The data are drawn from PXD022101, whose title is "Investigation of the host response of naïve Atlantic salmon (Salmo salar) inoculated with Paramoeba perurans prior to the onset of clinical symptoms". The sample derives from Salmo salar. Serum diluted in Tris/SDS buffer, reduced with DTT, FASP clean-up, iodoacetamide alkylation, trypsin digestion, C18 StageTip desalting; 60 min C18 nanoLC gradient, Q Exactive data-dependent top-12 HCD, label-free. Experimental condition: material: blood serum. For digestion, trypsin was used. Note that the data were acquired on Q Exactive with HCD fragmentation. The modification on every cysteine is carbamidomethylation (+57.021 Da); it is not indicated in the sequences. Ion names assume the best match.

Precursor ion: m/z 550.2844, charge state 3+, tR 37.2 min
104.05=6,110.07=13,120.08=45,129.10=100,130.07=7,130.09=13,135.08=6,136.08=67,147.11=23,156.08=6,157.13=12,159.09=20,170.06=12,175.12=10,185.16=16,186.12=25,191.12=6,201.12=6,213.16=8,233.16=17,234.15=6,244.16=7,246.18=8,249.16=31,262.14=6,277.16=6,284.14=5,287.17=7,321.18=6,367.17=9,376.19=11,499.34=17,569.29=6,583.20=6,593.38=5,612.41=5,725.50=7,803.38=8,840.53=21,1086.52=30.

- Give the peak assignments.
  147.11 is y1 +K, 234.15 is y2 +S, 321.18 is y3 +S, 569.29 is y5 +TF, 803.38 is y7 +SF, 1086.52 is y9 +PW, 277.16 is b2 +IY, 129.10 is y1-H2O, 130.09 is y1-NH3, 249.16 is a2, 186.12 is internal GK, 284.14 is internal PW, 287.17 is internal TGK, 120.08 is immonium F, 136.08 is immonium Y, 159.09 is immonium W

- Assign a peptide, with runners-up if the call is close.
  IYTGKPWSFTFSSK
Estimated probability: 99%